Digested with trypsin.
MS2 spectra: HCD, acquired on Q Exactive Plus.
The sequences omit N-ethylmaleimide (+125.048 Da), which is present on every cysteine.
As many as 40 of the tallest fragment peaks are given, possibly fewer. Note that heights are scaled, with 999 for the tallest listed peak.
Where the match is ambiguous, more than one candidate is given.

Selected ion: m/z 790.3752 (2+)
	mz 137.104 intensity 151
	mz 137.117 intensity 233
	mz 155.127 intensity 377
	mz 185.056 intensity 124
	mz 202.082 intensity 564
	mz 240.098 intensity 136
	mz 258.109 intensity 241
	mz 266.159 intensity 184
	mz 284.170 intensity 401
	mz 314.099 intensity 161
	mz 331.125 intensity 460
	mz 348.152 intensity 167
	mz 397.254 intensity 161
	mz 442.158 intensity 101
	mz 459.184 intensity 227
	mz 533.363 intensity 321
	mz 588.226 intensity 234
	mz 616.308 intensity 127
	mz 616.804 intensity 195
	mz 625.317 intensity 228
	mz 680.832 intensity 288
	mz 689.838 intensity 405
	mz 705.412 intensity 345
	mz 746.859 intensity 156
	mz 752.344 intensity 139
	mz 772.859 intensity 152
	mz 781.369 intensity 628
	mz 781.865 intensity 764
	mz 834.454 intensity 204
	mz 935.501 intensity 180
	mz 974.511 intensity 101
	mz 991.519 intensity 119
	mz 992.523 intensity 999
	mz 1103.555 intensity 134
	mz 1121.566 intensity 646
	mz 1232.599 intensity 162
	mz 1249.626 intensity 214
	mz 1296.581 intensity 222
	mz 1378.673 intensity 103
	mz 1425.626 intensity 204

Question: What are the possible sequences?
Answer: SNEQEGTEGDK(+8)IEK(+8)
Match confidence: 0.99

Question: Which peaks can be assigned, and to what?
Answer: 155.127: y1, 284.170: y2, 397.254: y3, 533.363: y4, 705.412: y6, 834.454: y7, 935.501: y8, 992.523: y9, 1121.566: y10, 1249.626: y11, 625.317: y11 2+, 1378.673: y12, 689.838: y12 2+, 746.859: y13 2+, 202.082: b2, 331.125: b3, 459.184: b4, 588.226: b5, 1296.581: b12, 1425.626: b13, 137.117: y1-H2O, 266.159: y2-H2O, 974.511: y9-H2O, 1103.555: y10-H2O, 1232.599: y11-NH3, 616.308: y11-H2O 2+, 616.804: y11-NH3 2+, 680.832: y12-H2O 2+, 185.056: b2-NH3, 314.099: b3-NH3, 442.158: b4-NH3, 781.369: parent-H2O 2+, 781.865: parent-NH3 2+, 240.098: int. EQ-H2O, 258.109: int. EQ

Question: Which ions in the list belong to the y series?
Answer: y1, y2, y3, y4, y6, y7, y8, y9, y10, y11, y12 and y13.

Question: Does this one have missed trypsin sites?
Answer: No missed sites.

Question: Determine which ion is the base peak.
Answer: The peak at m/z 992.523 is y9: the last 9 residues (GTEGDKIEK), charge 1+.